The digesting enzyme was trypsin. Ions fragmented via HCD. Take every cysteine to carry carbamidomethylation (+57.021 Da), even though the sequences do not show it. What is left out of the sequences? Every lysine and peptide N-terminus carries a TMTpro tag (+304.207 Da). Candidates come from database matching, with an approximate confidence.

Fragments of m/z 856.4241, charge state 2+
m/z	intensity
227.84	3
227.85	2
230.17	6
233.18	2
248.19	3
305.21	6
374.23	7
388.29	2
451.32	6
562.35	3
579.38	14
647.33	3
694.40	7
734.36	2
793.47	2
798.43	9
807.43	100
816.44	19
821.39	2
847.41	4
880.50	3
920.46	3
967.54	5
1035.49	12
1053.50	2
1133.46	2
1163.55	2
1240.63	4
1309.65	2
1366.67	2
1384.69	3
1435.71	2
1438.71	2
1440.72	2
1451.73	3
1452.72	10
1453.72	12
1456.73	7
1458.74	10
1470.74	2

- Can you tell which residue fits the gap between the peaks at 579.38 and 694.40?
  Observed difference: 115.02. Matching residue: aspartate (D). Residue mass: 115.03.

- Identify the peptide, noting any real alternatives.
  S[Phospho]GSESSVDQK
Estimated probability: 0.98

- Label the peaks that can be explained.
  cleaved tag (305.21), y1 (451.32), y2-17 (562.35), y2 (579.38), b4-98 (647.33), y3 (694.40), b5-98 (734.36), y4 (793.47), p-98^2+ (807.43), b6-98 (821.39), p-18^2+ (847.41), y5 (880.50), b7-98 (920.46), y6 (967.54), b8-98 (1035.49), b8 (1133.46), b9-98 (1163.55), y9 (1240.63)

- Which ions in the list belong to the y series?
  y1, y2, y3, y4, y5, y6 and y9.